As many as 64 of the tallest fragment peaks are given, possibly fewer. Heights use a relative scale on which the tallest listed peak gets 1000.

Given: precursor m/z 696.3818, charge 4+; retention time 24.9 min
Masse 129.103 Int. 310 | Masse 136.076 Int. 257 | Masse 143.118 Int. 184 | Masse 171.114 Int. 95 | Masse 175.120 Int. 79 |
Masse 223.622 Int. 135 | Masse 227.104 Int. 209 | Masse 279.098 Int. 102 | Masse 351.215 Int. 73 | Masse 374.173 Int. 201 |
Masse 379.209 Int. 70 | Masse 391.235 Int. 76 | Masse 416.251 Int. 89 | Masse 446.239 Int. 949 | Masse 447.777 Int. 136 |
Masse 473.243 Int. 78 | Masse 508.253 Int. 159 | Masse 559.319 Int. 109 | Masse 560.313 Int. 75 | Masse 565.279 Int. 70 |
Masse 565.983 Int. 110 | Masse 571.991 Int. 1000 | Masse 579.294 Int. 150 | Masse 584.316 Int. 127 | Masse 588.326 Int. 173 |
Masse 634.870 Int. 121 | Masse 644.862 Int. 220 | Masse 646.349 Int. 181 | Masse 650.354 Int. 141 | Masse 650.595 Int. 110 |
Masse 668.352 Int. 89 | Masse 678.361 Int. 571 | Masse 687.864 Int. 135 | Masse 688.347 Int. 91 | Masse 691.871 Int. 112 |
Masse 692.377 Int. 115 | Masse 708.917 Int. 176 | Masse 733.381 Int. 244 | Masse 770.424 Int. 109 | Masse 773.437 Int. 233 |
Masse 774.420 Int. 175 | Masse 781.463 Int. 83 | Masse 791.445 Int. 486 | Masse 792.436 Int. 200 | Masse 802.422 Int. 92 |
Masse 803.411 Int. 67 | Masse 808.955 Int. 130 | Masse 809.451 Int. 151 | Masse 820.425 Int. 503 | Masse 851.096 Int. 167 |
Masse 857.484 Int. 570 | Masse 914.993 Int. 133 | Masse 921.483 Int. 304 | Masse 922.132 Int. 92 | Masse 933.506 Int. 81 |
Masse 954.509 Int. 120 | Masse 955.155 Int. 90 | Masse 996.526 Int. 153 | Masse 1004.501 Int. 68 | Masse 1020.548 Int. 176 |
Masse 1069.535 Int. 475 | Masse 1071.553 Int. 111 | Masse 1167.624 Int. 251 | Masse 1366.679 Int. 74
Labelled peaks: imm(Y) 136.08 | AV-CO internal 143.12 | AV internal 171.11 | y1 175.12 | y4^2+ 223.62 | YD internal 279.10 | a4 351.22 | b4 379.21 | KISS internal 416.25 | y4 446.24 | b5 508.25 | y5 559.32 | y17^3+ 571.99 | b6 579.29 | y12^2+ 588.33 | y13^2+ 644.86 | y6 646.35 | b7 678.36 | parent-H2O^4+ 691.87 | y14^2+ 708.92 | y7 733.38 | y15^2+ 773.44 | b8 791.45 | y16^2+ 808.96 | y16^2+ M+1 809.45 | y8 820.43 | y17^2+ 857.48 | y18^2+ 914.99 | y9 933.51 | b9 954.51 | y19^2+ 996.53 | b10 1069.54 | b13 1366.68
Matches:
  LAGHEAVIYDPAEKLGGKISSSIPSSR - 99%
Mods: none
Formula: C122H200N34O40
Calculated monoisotopic mass: 2781.4661 Da
Backbone bonds with an ion: 19 of 26
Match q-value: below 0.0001
Measured neutral mass: 2781.498 Da
Residues the ladder does not order: L1-H4, G16-K18, P24-S26

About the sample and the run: The peptides result from digestion with trypsin. Instrument and fragmentation method: Orbitrap Exploris 480, HCD.